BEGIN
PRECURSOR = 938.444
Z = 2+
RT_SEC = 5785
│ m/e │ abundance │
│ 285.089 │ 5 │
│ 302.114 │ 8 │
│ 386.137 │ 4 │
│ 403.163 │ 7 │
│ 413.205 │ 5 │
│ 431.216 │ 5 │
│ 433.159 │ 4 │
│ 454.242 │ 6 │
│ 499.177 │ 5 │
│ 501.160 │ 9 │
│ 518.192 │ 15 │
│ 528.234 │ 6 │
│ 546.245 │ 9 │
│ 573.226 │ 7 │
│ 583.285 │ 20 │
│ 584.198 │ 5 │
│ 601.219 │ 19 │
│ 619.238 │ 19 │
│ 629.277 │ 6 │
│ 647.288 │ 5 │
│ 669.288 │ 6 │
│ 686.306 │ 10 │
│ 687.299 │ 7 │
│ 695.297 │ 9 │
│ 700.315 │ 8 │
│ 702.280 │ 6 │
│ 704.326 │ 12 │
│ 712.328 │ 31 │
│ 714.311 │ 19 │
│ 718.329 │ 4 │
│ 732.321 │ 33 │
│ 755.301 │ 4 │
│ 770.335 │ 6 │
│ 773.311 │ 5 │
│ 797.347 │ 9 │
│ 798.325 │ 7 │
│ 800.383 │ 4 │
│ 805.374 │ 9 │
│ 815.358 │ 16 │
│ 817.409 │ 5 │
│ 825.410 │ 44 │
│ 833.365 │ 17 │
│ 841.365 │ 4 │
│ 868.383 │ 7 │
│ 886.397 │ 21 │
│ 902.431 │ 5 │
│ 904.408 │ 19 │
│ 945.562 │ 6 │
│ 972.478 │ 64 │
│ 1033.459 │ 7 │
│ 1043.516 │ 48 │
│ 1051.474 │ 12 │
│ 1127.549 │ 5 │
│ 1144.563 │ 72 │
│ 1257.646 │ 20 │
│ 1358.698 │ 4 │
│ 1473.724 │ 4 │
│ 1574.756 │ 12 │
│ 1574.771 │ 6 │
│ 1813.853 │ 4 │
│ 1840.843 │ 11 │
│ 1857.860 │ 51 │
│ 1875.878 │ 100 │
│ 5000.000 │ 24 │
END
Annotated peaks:
454.24  y(4)
583.29  y(5) +E
712.33  y(6) +E
825.41  y(7) +L
972.48  y(8) +F
1043.52  y(9) +A
1144.56  y(10) +T
1257.65  y(11) +L
1358.70  y(12) +T
1473.72  y(13) +D
1574.77  y(14) +T
302.11  b(2) +WD
403.16  b(3) +T
518.19  b(4) +D
619.24  b(5) +T
732.32  b(6) +L
833.37  b(7) +T
904.41  b(8) +A
1051.47  b(9) +F
695.30  y(6)-NH3
1127.55  y(10)-NH3
714.31  b(6)-H2O
815.36  b(7)-H2O
886.40  b(8)-H2O
1033.46  b(9)-H2O
704.33  a(6)
805.37  a(7)
1875.88  p
431.22  internal TDTL
433.16  internal DTDT
Plausible peptides:
1) WDTDTLTAFLEENLAH (confidence 99%)
Calculated mass: 1874.8687 Da
Matched intensity: 69%
Bonds covered: 11 of 15
Neutral mass: 1874.873 Da

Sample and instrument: The sample derives from Adineta vaga. Conditions of this sample: material: whole animal soluble protein extract. Protease: trypsin. Acquisition instrument: timsTOF Pro.